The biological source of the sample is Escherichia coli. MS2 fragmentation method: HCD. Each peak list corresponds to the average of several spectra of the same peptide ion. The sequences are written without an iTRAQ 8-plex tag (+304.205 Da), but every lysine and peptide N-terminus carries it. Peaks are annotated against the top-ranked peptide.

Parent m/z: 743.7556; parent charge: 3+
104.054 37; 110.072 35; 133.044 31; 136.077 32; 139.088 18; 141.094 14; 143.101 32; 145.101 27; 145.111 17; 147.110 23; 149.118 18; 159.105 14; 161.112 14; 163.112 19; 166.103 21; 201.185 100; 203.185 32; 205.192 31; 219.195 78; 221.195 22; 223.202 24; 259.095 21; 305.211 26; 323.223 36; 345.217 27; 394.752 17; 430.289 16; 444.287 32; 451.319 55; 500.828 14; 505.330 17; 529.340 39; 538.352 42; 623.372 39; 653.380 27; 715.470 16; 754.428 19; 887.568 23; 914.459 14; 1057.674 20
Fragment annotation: 451.319 [y1] | 505.330 [b2] | 715.470 [b4] | 104.054 [imm. M] | 136.077 [imm. Y] | 305.211 [intact tag]
Proposed peptides:
1) SLPIYQGGMVNSQVK: 60%
2) something unlisted: 40%